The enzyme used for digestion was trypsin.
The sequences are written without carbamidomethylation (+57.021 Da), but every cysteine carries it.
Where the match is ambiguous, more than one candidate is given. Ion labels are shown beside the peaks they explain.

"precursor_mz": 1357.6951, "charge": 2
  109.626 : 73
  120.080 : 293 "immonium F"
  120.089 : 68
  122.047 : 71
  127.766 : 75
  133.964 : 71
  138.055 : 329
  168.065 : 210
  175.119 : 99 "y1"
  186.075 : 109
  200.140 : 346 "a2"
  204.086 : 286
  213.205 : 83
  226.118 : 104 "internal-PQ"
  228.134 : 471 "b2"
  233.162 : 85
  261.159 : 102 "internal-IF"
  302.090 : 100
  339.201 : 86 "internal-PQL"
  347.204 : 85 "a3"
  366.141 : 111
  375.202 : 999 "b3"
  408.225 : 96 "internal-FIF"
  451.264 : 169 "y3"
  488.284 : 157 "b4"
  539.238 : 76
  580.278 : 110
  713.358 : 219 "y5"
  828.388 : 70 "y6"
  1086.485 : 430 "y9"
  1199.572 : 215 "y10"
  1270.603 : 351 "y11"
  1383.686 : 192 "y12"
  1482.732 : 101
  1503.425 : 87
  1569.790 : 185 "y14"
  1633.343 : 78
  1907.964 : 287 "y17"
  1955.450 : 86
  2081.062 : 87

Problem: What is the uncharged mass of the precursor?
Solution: 2713.376 Da. Working: subtract the proton mass 1.00728 from the m/z, then multiply by 2.

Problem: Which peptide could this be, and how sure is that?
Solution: NIFIFGDPQLSVIALGSNDFDIYR
Probability correct: 0.99